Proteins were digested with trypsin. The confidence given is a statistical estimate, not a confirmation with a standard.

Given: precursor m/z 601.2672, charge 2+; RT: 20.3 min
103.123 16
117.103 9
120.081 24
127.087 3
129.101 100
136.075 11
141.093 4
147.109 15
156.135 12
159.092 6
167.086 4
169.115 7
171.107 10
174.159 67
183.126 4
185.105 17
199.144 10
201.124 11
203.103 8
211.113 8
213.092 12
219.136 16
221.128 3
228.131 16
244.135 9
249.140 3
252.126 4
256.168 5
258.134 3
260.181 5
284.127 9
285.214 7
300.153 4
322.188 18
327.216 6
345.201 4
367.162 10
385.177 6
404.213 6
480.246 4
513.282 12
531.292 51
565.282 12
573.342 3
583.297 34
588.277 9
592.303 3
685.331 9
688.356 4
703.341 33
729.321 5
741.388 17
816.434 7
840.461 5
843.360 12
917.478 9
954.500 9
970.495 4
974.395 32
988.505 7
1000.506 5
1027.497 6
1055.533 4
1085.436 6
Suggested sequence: VQMNEYDFR (fairly confident, 95%)
Modified residues: none
Molecular formula: C52H76N14O17S
Theoretical neutral mass: 1200.5234 Da
Precursor error: -2.9 ppm
Bonds covered: 4 of 8
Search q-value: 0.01
Residues the ladder does not order: V1-Q2, E5-D7, F8-R9
Fragment matches:
103.123 16 n/a
117.103 9 n/a
120.081 24 imm. F
127.087 3 n/a
129.101 100 n/a
136.075 11 imm. Y
141.093 4 n/a
147.109 15 n/a
156.135 12 n/a
159.092 6 n/a
167.086 4 n/a
169.115 7 n/a
171.107 10 n/a
174.159 67 n/a
183.126 4 n/a
185.105 17 n/a
199.144 10 n/a
201.124 11 n/a
203.103 8 n/a
211.113 8 n/a
213.092 12 n/a
219.136 16 n/a
221.128 3 n/a
228.131 16 b2
244.135 9 n/a
249.140 3 n/a
252.126 4 n/a
256.168 5 n/a
258.134 3 n/a
260.181 5 n/a
284.127 9 n/a
285.214 7 n/a
300.153 4 n/a
322.188 18 y2
327.216 6 n/a
345.201 4 n/a
367.162 10 n/a
385.177 6 n/a
404.213 6 n/a
480.246 4 n/a
513.282 12 n/a
531.292 51 n/a
565.282 12 n/a
573.342 3 n/a
583.297 34 n/a
588.277 9 n/a
592.303 3 n/a
685.331 9 n/a
688.356 4 n/a
703.341 33 n/a
729.321 5 y5
741.388 17 n/a
816.434 7 n/a
840.461 5 n/a
843.360 12 y6
917.478 9 n/a
954.500 9 n/a
970.495 4 n/a
974.395 32 y7
988.505 7 n/a
1000.506 5 n/a
1027.497 6 n/a
1055.533 4 n/a
1085.436 6 y8-NH3